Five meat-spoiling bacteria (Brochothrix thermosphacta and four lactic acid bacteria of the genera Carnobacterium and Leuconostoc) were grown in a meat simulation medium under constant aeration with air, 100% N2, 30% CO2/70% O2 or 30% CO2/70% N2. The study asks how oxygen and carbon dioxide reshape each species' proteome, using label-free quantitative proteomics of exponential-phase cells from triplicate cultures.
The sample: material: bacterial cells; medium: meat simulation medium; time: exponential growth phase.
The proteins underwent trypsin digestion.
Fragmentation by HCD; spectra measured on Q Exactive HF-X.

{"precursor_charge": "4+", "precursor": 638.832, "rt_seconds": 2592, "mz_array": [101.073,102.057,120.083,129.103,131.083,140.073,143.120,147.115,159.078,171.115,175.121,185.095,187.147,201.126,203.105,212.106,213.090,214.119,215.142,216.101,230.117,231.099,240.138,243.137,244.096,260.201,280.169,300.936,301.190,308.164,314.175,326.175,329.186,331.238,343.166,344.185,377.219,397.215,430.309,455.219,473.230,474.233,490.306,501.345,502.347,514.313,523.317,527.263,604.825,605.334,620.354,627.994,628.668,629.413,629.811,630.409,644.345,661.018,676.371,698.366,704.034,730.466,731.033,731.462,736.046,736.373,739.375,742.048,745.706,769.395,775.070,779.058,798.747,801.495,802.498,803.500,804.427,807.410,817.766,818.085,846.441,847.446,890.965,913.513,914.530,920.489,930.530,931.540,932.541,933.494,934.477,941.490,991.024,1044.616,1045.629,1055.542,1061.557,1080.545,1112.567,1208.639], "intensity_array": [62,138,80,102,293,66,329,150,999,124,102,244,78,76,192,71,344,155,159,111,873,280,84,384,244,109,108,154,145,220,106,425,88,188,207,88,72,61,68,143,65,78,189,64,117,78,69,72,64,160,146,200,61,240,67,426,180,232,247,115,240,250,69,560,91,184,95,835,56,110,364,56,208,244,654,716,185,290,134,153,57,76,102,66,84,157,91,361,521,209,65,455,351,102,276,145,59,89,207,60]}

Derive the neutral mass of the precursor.
The m/z less the proton mass (1.00728), all multiplied by 4, is 2551.299 Da.

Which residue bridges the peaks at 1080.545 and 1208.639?
The spacing of 128.094 matches lysine (K), whose residue mass is 128.095.

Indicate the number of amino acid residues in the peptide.
A total of 23 residues.

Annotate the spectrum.
175.121 is y1+ +R | 377.219 is y3+ +TT | 490.306 is y4+ +I | 605.334 is y5+ +D | 676.371 is y6+ +A | 804.427 is y7+ +Q | 1080.545 is y9+ +FE | 1208.639 is y10+ +K | 604.825 is y10++ | 739.375 is y13++ +PGD | 890.965 is y15++ +FR | 941.490 is y16++ +T | 627.994 is y16+++ | 991.024 is y17++ +V | 661.018 is y17+++ | 1055.542 is y18++ +E | 704.034 is y18+++ | 1112.567 is y19++ +N | 742.048 is y19+++ | 775.070 is y20+++ +V | 798.747 is y21+++ +A | 159.078 is b2+ +TG | 230.117 is b3+ +A | 329.186 is b4+ +V | 212.106 is b3-H2O+ | 131.083 is a2+ | 301.190 is a4+ | 343.166 is int(VNE) | 101.073 is immonium Q | 102.057 is immonium E | 120.083 is immonium F

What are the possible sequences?
TGAVNEVTFRPGDKFEQADITTR [firm, 99%]